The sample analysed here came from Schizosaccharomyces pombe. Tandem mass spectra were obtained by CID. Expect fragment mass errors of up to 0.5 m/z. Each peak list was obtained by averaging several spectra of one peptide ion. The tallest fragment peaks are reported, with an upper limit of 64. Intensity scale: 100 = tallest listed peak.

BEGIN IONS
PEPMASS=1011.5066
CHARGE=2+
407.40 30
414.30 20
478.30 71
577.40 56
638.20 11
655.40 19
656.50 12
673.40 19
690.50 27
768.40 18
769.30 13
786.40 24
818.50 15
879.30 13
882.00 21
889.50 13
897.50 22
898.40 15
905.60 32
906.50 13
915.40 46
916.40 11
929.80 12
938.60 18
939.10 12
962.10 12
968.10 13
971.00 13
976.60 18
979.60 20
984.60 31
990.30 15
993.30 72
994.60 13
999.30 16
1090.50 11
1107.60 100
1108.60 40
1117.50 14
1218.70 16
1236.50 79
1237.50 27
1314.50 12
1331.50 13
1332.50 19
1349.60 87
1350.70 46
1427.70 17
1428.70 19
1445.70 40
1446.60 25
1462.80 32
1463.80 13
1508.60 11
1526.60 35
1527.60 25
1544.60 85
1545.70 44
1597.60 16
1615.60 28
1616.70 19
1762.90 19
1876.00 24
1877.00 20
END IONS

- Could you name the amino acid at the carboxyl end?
  Residue: lysine (K).

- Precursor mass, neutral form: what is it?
  2020.999 Da, from (m/z − 1.00728) × 2.

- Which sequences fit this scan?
  GASDTQILESDSQIVAM(ox)IK (prob. 99%)

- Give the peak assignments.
  407.40 -> y3 | 478.30 -> y4 | 577.40 -> y5 | 690.50 -> y6 | 818.50 -> y7 | 905.60 -> y8 | 1107.60 -> y10 | 1236.50 -> y11 | 1349.60 -> y12 | 1462.80 -> y13 | 673.40 -> b7 | 786.40 -> b8 | 915.40 -> b9 | 1117.50 -> b11 | 1332.50 -> b13 | 1445.70 -> b14 | 1544.60 -> b15 | 1615.60 -> b16 | 1762.90 -> b17 | 1876.00 -> b18 | 1090.50 -> y10-NH3 | 1218.70 -> y11-H2O | 414.30 -> b5-H2O | 655.40 -> b7-H2O | 768.40 -> b8-H2O | 897.50 -> b9-H2O | 984.60 -> b10-H2O | 1314.50 -> b13-H2O | 1427.70 -> b14-H2O | 1428.70 -> b14-NH3 | 906.50 -> y8 isotope | 916.40 -> b9 isotope | 1108.60 -> y10 isotope | 1237.50 -> y11 isotope | 1350.70 -> y12 isotope | 1446.60 -> b14 isotope | 1463.80 -> y13 isotope | 1545.70 -> b15 isotope | 1616.70 -> b16 isotope | 1877.00 -> b18 isotope

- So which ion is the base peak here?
  m/z 1107.60 is labelled y10, which refers to the last 10 residues (SDSQIVAMIK), charge 1+.